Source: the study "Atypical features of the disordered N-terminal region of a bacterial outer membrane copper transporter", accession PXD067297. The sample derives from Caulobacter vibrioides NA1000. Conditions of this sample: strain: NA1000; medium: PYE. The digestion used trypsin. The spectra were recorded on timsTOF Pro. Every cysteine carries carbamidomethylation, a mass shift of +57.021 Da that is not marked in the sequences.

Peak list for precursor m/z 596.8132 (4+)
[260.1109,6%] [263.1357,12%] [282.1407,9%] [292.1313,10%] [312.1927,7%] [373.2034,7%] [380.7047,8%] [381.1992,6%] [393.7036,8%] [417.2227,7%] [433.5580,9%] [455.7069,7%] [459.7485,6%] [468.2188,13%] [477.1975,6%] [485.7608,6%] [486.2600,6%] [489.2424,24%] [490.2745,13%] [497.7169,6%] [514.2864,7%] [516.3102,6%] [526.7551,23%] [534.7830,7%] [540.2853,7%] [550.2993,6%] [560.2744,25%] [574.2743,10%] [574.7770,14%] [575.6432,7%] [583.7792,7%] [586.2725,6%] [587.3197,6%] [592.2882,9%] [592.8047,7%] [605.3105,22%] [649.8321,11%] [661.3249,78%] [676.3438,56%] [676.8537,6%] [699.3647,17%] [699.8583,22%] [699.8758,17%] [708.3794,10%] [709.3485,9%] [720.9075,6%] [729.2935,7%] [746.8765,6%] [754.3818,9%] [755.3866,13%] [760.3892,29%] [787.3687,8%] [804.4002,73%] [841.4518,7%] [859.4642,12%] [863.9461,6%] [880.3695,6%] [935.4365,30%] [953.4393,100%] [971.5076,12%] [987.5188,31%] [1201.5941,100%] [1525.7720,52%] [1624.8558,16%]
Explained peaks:
1201.59,b10
661.32,y6
804.40,b14-NH3(2+)
1525.77,b13
987.52,y9
760.39,y7
560.27,y5
489.24,y4
699.36,b12(2+)
1624.86,b14
859.46,y8
971.51,b8-H2O
649.83,b11(2+)
754.38,b13-H2O(2+)
592.29,b10-H2O(2+)
433.56,b11(3+)
380.70,y7(2+)
534.78,b9-H2O(2+)
841.45,y8-H2O
486.26,b8-H2O(2+)
485.76,y9-NH3(2+)
Peptide call: IKRNEFNSPDPVQVVTAEQGR
Posterior probability: 0.90
PTMs: none | Chemical formula: C102H166N32O34 | Calculated monoisotopic mass: 2383.2244 Da | Precursor mass error: -0.3 ppm | Matched intensity: 49% | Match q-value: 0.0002 | Protein's organism: Caulobacter vibrioides | Measured neutral mass: 2383.224 Da